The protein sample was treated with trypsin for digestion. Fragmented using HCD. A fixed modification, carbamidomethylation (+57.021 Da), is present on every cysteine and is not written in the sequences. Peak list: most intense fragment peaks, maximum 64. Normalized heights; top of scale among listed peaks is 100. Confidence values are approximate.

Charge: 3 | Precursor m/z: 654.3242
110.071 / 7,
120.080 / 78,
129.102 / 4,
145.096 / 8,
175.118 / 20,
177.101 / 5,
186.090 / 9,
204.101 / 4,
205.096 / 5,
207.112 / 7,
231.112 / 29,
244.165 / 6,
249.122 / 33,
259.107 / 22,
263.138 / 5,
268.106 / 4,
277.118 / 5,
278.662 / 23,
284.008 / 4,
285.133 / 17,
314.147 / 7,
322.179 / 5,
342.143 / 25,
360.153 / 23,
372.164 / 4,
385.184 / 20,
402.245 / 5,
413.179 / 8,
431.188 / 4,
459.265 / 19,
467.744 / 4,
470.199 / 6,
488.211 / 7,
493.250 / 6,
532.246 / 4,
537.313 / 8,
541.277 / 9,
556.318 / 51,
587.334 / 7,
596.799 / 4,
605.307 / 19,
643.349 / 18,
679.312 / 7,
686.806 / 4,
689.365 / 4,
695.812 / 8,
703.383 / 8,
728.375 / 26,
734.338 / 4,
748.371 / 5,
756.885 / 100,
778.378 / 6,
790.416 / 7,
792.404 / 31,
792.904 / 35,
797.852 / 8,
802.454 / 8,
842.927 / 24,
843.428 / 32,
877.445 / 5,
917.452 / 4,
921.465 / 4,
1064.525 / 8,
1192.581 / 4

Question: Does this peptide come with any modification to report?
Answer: No, none.

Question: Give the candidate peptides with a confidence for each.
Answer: EFTAGFVQFRVFNNER [0.99]

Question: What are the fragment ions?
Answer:
| m/z | ion |
|---|---|
| 756.885 | y12^2 |
| 120.080 | immonium F |
| 792.904 | y13^2+i |
| 249.122 | a2 |
| 843.428 | y14^2+i |
| 792.404 | y13^2 |
| 728.375 | y11^2 |
| 842.927 | y14^2 |
| 360.153 | b3-H2O |
| 259.107 | b2-H2O |
| 175.118 | y1 |
| 605.307 | y9^2 |
| 541.277 | y8^2 |
| 1064.525 | y8-NH3 |
| 679.312 | y5 |
| 488.211 | b5-H2O |
| 778.378 | y6 |
| 748.371 | y12-NH3^2 |
| 177.101 | internal-GF-CO |
| 277.118 | b2 |
| 205.096 | internal-GF |
| 917.452 | y7-NH3 |
| 431.188 | b4-H2O |
| 596.799 | y9-NH3^2 |
| 532.246 | y4 |
| 467.744 | y7^2 |
| 1192.581 | y9-NH3 |

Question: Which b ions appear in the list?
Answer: b2.

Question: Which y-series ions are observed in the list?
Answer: y1, y4, y5, y6, y7, y8, y9, y11, y12, y13 and y14.

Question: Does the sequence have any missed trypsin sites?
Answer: The number of missed sites is 1: after R10.